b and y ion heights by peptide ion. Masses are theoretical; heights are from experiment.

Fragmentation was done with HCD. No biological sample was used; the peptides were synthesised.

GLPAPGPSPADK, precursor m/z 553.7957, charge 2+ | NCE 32
147.113	2	y1
171.113	4	b2
262.140	1	y2
268.166	16	b3
307.661	3	y6++
333.177	1	y3
336.172	1	y7++
339.203	4	b4
384.698	100	y8++
420.217	6	y9++
430.230	9	y4
468.743	22	y10++
493.277	1	b6
517.262	1	y5
614.314	11	y6
671.336	13	y7
768.389	90	y8
839.426	8	y9
936.479	12	y10

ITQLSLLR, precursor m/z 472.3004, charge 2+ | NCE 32
175.119	19	y1
215.139	23	b2
244.663	2	y4++
288.203	13	y2
301.205	1	y5++
343.198	8	b3
365.235	2	y6++
401.287	11	y3
415.758	4	y7++
456.282	1	b4
488.319	69	y4
543.314	1	b5
601.403	86	y5
656.398	1	b6
729.462	100	y6
830.509	59	y7

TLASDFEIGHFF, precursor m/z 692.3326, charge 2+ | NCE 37
166.086	10	y1
215.139	100	b2
286.176	12	b3
313.155	14	y2
450.214	35	y3
507.235	34	y4
620.319	20	y5
749.362	8	y6
896.430	11	y7
1011.457	5	y8
1098.489	11	y9
1169.526	15	y10